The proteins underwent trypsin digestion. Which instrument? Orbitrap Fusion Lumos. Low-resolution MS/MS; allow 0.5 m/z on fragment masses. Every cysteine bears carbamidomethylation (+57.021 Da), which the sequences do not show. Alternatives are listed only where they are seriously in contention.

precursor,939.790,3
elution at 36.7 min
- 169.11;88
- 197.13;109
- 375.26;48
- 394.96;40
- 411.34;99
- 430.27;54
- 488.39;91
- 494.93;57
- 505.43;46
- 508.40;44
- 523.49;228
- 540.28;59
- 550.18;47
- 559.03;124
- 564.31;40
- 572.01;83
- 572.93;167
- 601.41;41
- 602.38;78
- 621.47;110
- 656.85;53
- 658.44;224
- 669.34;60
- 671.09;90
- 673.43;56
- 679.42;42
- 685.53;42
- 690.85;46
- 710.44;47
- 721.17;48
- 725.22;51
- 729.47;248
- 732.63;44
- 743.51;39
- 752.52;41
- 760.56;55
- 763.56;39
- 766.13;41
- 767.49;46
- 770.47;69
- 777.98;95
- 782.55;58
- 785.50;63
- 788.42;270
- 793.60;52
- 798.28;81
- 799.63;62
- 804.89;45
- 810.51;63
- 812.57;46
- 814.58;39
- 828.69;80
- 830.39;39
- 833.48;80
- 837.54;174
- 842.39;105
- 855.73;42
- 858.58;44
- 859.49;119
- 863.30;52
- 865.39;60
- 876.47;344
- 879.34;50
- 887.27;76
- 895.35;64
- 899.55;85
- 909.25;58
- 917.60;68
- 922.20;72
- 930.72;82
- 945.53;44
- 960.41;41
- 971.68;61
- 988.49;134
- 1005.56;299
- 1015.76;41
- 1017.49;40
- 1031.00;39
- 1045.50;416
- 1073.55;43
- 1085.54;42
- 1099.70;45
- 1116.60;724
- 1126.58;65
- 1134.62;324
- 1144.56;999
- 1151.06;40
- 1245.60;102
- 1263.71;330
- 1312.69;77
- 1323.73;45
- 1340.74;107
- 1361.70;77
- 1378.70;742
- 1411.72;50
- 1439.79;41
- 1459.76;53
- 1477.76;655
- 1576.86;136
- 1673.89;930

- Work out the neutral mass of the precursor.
  Evaluating 3 × (m/z − 1.00728) gives 2816.348 Da.

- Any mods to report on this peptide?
  No modification to report.

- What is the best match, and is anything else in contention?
  SKRDDADAEGVPVVDEEEFAGLLAER
Probability: 0.99
Competing matches: nothing close

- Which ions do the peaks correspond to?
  {"375.26": "y_3", "488.39": "y_4", "601.41": "y_5", "658.44": "y_6", "729.47": "y_7", "876.47": "y_8", "1005.56": "y_9", "1134.62": "y_10", "1263.71": "y_11", "1378.70": "y_12", "1477.76": "y_13", "1576.86": "y_14", "1673.89": "y_15", "837.54": "y_15++", "1015.76": "y_19++", "602.38": "b_5", "673.43": "b_6", "788.42": "b_7", "859.49": "b_8", "988.49": "b_9", "1045.50": "b_10", "523.49": "b_10++", "1144.56": "b_11", "572.93": "b_11++", "621.47": "b_12++", "1340.74": "b_13", "671.09": "b_13++", "1439.79": "b_14", "777.98": "b_15++", "858.58": "y_8-H2O", "1245.60": "y_11-H2O", "1361.70": "y_12-NH3", "1459.76": "y_13-H2O", "828.69": "y_15-H2O++", "770.47": "b_7-H2O", "1126.58": "b_11-H2O", "833.48": "b_16-H2O++", "1017.49": "a_10", "842.39": "b_16++ or b_8-NH3", "1116.60": "a_11 or y_10-H2O"}

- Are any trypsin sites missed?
  The missed-cleavage count is 2, with no cut after K2 and R3.

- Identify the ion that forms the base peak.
  The peak at m/z 1144.56 comes from b_11, that is, the first 11 residues (SKRDDADAEGV), charge 1+.

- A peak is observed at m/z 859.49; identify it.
  The peak at m/z 859.49 is b_8: the first 8 residues (SKRDDADA), charge 1+.

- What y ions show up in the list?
  y3, y4, y5, y6, y7, y8, y9, y10, y11, y12, y13, y14, y15 and y19.